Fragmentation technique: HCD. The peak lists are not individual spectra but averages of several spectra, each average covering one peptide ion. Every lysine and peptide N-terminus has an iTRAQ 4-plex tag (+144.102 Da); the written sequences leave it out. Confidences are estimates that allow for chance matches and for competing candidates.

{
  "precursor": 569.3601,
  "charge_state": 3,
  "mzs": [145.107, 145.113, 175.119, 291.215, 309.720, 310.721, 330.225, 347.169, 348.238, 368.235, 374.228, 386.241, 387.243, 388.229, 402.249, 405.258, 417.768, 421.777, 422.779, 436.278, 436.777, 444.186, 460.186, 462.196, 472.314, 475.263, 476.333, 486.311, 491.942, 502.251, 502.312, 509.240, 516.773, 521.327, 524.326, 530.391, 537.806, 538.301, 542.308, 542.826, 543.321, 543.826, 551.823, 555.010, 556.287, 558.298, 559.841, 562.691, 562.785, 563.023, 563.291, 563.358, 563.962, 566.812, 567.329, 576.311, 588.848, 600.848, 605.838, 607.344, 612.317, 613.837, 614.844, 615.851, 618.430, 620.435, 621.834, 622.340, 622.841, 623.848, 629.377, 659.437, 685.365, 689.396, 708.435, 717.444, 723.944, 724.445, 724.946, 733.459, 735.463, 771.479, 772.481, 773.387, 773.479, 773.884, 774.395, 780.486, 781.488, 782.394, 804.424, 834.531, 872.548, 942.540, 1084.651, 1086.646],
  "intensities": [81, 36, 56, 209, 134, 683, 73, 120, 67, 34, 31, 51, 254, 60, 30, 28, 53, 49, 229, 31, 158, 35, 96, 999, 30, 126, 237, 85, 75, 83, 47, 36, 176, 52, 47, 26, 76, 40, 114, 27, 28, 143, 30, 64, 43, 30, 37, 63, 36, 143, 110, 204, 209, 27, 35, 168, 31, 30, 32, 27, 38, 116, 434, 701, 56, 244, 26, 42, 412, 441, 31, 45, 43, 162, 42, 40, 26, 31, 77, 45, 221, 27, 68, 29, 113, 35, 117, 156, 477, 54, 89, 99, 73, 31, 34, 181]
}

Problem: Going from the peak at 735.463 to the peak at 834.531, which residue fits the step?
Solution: Gap of 99.068 observed, consistent with residue mass 99.068 for valine (V).

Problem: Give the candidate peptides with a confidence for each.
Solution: LKENVVDGKK - 99%

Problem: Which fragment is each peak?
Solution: y1 +K = 291.215; y3 +GK = 620.435; y3^2 = 310.721; y4 +D = 735.463; y4^2 = 368.235; y5 +V = 834.531; y5^2 = 417.768; y7^2 +NV = 524.326; y8^2 +E = 588.848; y9^2 +K = 724.946; b2 +LK = 530.391; b3 +E = 659.437; b3^2 = 330.225; b4 +N = 773.479; b4^2 = 387.243; b5 +V = 872.548; b5^2 = 436.777; b6^2 +V = 486.311; b7 +D = 1086.646; b7^2 = 543.826; b9^2 +GK = 708.435; y4-H2O = 717.444; precursor-H2O^3 = 563.358; tag ion = 145.107

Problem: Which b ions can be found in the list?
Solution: b2, b3, b4, b5, b6, b7 and b9.

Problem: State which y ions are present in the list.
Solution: y1, y3, y4, y5, y7, y8 and y9.

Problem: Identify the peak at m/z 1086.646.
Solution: The peak at m/z 1086.646 comes from b7, that is, the first 7 residues (LKENVVD), charge 1+.